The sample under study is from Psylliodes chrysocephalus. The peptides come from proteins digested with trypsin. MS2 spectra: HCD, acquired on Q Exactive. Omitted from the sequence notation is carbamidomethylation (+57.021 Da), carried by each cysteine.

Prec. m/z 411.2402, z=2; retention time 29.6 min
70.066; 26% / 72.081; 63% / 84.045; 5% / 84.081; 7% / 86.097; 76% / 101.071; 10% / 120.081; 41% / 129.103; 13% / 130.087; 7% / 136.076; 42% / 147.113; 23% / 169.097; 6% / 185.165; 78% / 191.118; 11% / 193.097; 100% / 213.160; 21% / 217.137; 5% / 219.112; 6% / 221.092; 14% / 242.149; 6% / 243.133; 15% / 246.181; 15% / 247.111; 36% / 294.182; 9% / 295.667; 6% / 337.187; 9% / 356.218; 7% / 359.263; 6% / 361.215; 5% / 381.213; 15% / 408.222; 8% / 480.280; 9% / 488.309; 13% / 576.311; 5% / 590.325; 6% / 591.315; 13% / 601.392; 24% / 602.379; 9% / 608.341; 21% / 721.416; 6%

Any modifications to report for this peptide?
No, none to report.

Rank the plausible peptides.
  GYIEIVK (prob. 99%)

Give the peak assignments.
mz,ion
72.081,imm V
84.045,imm E-H2O
84.081,imm K-NH3
86.097,imm L/I
129.103,y1-H2O
130.087,y1-NH3
136.076,imm Y
147.113,y1
185.165,int IV-CO
193.097,a2
213.160,int IV
221.092,b2
243.133,int IE
246.181,y2
356.218,int IEI
359.263,y3
488.309,y4
601.392,y5

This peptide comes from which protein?
Ankyrin repeat protein (PSYICH_LOCUS1982, A0A9P0CG26), residues 191 to 197.